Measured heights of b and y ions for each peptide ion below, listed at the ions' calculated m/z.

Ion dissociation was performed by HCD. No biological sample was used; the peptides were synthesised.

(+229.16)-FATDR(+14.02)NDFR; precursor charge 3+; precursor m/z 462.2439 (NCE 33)
175.119;8% [y1]
322.187;85% [y2]
361.191;10% [y5^2]
377.239;3% [b1]
417.737;2% [b5^2]
437.214;2% [y3]
448.276;4% [b2]
474.759;2% [b6^2]
504.746;2% [y8^2]
532.272;100% [b7^2]
549.323;2% [b3]
551.257;3% [y4]
605.806;4% [b8^2]
664.350;7% [b4]

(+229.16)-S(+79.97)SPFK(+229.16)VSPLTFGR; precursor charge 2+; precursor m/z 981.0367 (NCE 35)
175.119;67% [y1]
232.140;28% [y2]
379.209;28% [y3]
397.169;37% [b1]
480.257;24% [y4]
617.379;28% [y9^2]
690.393;65% [y6]
739.440;97% [y11^2]
777.425;85% [y7]
782.956;100% [y12^2]
876.494;51% [y8]
1233.752;14% [y9]
1380.820;8% [y10]
1477.873;52% [y11]
1564.905;26% [y12]

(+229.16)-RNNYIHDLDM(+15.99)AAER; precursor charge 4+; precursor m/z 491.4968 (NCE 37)
175.119;23% [y1]
193.639;1% [b1^2]
297.139;1% [y5^2]
304.162;8% [y2]
307.682;5% [b3^2]
343.193;38% [b6^3]
354.653;1% [y6^2]
375.199;34% [y3]
381.535;85% [b7^3]
389.214;25% [b4^2]
419.230;6% [b8^3]
445.756;71% [b5^2]
446.236;53% [y4]
457.572;60% [b9^3]
506.584;7% [b10^3]
514.285;34% [b6^2]
571.799;100% [b7^2]
593.271;9% [y5]
614.357;2% [b3]
628.341;5% [b8^2]
685.854;23% [b9^2]
708.298;12% [y6]
759.372;2% [b10^2]
777.421;5% [b4]
821.382;1% [y7]
890.505;7% [b5]

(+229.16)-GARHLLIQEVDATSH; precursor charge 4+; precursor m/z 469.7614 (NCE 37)
156.077;100% [y1]
243.109;26% [y2]
287.192;4% [b1]
326.198;7% [b4^2]
344.156;10% [y3]
382.740;30% [b5^2]
415.194;12% [y4]
439.282;81% [b6^2]
495.824;59% [b7^2]
514.330;4% [b3]
530.221;32% [y5]
559.853;60% [b8^2]
574.323;2% [b14^3]
624.375;45% [b9^2]
629.289;4% [y6]
651.389;2% [b4]
731.422;2% [b11^2]
758.332;2% [y7]
764.473;2% [b5]
877.557;4% [b6]
990.641;2% [b7]

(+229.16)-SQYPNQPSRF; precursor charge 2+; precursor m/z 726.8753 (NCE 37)
166.086;2% [y1]
317.202;30% [b1]
322.187;5% [y2]
409.219;3% [y3]
423.217;1% [y7^2]
445.261;70% [b2]
506.272;25% [y4]
608.324;100% [b3]
634.331;8% [y5]
644.336;20% [b9^2]
705.377;4% [b4]
748.374;5% [y6]
819.420;33% [b5]
845.426;72% [y7]
947.478;45% [b6]
1008.490;26% [y8]
1131.563;7% [b8]
1136.548;18% [y9]

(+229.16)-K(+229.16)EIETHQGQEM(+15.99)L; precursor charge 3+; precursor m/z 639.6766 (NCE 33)
279.137;43% [y2]
294.218;4% [b1^2]
358.739;17% [b2^2]
408.180;13% [y3]
415.281;9% [b3^2]
479.802;26% [b4^2]
530.326;26% [b5^2]
593.260;4% [y5]
598.856;100% [b6^2]
662.885;61% [b7^2]
691.396;39% [b8^2]
721.319;4% [y6]
755.425;39% [b9^2]
819.946;30% [b10^2]
958.597;4% [b4]
1059.645;4% [b5]

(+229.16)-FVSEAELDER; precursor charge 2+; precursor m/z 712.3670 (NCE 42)
175.119;49% [y1]
304.162;100% [y2]
377.239;35% [b1]
419.188;3% [y3]
476.307;15% [b2]
532.273;6% [y4]
563.339;11% [b3]
661.315;1% [y5]
692.382;23% [b4]
732.352;6% [y6]
763.419;14% [b5]
861.395;1% [y7]
892.461;12% [b6]
948.427;4% [y8]
1005.545;1% [b7]
1047.495;3% [y9]
1120.572;3% [b8]

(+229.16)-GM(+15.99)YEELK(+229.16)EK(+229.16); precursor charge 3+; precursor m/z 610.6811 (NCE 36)
287.192;25% [b1]
376.276;75% [y1]
431.792;25% [y3^2]
488.334;100% [y4^2]
505.318;50% [y2]
552.855;50% [y5^2]
617.376;25% [y6^2]
698.908;50% [y7^2]

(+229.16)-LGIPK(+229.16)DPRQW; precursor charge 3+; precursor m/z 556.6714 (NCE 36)
343.254;2% [b1]
400.276;2% [b2]
484.339;2% [b5^2]
513.360;7% [b3]
541.852;100% [b6^2]
586.310;64% [y4]

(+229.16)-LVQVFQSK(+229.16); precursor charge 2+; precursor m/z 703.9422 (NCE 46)
343.254;100% [b1]
376.276;21% [y1]
442.323;58% [b2]
463.308;27% [y2]
570.381;75% [b3]
591.366;14% [y3]
669.450;19% [b4]
738.435;19% [y4]
816.518;6% [b5]
837.503;6% [y5]
965.562;3% [y6]
1064.630;2% [y7]

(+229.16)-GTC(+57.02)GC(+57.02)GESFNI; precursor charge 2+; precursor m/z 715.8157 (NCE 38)
132.102;7% [y1]
246.145;34% [y2]
287.192;8% [b1]
388.239;20% [b2]
548.270;41% [b3]
605.291;54% [b4]
765.322;91% [b5]
822.344;62% [b6]
951.386;100% [b7]
1038.418;56% [b8]
1185.487;9% [b9]
1299.530;7% [b10]

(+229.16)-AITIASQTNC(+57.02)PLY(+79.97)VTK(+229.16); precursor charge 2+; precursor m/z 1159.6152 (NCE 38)
301.207;91% [b1]
376.276;99% [y1]
414.291;70% [b2]
477.323;58% [y2]
515.339;100% [b3]
576.392;35% [y3]
628.423;71% [b4]
699.460;61% [b5]
786.492;26% [b6]
819.422;20% [y4]
914.551;17% [b7]
1015.599;12% [b8]
1029.558;40% [y6]
1129.641;12% [b9]
1189.589;10% [y7]
1289.672;13% [b10]
1404.680;9% [y9]
1619.770;5% [y11]

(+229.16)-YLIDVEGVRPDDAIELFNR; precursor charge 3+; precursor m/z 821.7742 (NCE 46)
175.119;67% [y1]
289.162;12% [y2]
393.234;78% [b1]
436.230;10% [y3]
506.318;58% [b2]
549.314;32% [y4]
619.402;20% [b3]
637.869;5% [b9^2]
678.357;11% [y5]
734.429;100% [b4]
743.909;11% [b11^2]
751.392;4% [y13^2]
791.441;7% [y6]
801.422;36% [b12^2]
833.497;16% [b5]
836.941;8% [b13^2]
862.478;40% [y7]
865.447;6% [y15^2]
893.483;5% [b14^2]
958.004;3% [b15^2]
962.540;12% [b6]
977.505;21% [y8]
979.503;3% [y17^2]
1019.561;10% [b7]
1092.532;4% [y9]
1118.630;4% [b8]
1189.585;18% [y10]

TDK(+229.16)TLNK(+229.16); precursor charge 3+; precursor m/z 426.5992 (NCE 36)
217.082;15% [b2]
287.674;8% [b3^2]
338.197;2% [b4^2]
376.276;26% [y1]
490.319;100% [y2]
531.358;9% [y5^2]
574.340;27% [b3]
588.871;3% [y6^2]
603.403;17% [y3]
675.387;14% [b4]
704.450;4% [y4]